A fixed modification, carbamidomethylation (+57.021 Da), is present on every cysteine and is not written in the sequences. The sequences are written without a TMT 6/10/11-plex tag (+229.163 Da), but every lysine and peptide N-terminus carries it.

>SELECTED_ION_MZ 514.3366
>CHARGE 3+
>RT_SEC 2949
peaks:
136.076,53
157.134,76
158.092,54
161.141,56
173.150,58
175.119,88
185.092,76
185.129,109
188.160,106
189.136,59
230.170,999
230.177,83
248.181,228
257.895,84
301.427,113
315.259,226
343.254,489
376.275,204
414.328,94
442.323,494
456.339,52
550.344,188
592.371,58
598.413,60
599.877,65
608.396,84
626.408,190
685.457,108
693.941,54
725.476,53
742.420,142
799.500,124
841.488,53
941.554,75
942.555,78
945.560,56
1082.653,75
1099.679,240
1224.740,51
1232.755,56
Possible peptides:
#1 LVPSVNGIRK - 0.99
Modifications: only the fixed ones | Backbone bonds with an ion: 5 of 9 | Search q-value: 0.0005 | Protein: C-1-tetrahydrofolate synthase, cytoplasmic (Mthfd1, Q922D8) | Protein's organism: Mus musculus | Order not shown by the fragments: P3-S4, N6-R9
Annotation: 376.275 y(1), 1099.679 y(8), 550.344 y(8)^2, 599.877 y(9)^2, 343.254 b(1), 442.323 b(2), 626.408 b(4), 725.476 b(5), 685.457 y(4)-NH3, 799.500 y(5)-NH3, 1082.653 y(8)-NH3, 608.396 b(4)-H2O, 315.259 a(1), 414.328 a(2), 598.413 a(4), 185.092 internal PS, 230.170 intact tag

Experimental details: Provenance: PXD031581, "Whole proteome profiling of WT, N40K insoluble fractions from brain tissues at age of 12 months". The biological source of the sample is Mus musculus. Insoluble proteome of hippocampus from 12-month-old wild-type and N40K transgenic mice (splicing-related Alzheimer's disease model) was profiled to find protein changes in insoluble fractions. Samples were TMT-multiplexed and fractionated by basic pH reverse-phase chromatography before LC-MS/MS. Sample conditions: run type: fraction series; material: hippocampus; time: 12 months of age; extract: RIPA-insoluble fraction (8 M urea, 2% SDS); tmt mix: wild type and N40K transgenic; fraction: 33. Digestion: trypsin. Instrument: Q Exactive HF, HCD.